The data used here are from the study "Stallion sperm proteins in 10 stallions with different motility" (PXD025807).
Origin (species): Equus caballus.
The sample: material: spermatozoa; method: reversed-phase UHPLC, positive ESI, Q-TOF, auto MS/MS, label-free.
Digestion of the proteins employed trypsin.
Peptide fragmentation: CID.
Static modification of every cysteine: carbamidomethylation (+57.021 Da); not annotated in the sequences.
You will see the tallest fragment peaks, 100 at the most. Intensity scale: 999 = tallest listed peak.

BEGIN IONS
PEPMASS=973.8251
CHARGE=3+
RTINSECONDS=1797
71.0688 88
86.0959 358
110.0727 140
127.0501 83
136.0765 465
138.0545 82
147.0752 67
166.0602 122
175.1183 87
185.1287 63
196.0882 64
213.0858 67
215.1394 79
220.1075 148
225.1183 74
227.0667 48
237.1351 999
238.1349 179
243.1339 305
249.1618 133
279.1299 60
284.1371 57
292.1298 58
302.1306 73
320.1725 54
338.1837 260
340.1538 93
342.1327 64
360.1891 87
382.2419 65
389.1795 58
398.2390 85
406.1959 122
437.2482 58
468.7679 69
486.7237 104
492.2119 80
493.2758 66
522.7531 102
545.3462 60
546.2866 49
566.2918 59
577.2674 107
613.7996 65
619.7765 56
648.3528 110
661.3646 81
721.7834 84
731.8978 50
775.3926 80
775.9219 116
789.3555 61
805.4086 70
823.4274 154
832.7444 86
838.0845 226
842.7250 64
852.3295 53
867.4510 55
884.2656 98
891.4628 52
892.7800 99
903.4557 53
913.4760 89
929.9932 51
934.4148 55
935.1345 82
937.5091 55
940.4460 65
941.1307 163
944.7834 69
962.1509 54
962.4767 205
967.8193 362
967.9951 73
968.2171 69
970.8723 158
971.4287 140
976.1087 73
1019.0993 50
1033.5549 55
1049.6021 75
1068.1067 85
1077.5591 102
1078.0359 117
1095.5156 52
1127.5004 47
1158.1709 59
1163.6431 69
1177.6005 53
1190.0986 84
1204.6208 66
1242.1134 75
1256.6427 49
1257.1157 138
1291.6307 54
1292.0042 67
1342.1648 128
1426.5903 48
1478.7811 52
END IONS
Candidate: VHTVEDYQAIVDAEWNILYDKLER, probability 0.99
Modified residues: none | Formula: C132H199N33O42 | Monoisotopic mass: 2918.4450 Da | Matched intensity: 37% | Bond coverage: 13 of 23 | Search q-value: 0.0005 | Measured neutral mass: 2918.453 Da | Order not fixed by the main ion series: V1-H2, D6-Q8, A9-D12, E14-W15, Y19-D20, K21-E23
Peak labels:
86.10 immonium L/I
110.07 immonium H
136.08 immonium Y
175.12 y1
237.14 b2
320.17 b3-H2O
338.18 b3
437.25 b4
468.77 y7²⁺
486.72 b8²⁺
545.35 y4
566.29 b5
775.39 y12²⁺
805.41 y6-H2O
823.43 y6
929.99 y15-H2O²⁺
967.82 parent-H2O³⁺
1049.60 y8
1163.64 y9
1177.60 y19²⁺
1242.11 y20²⁺
1291.63 y21²⁺
1342.16 y22²⁺
1478.78 y11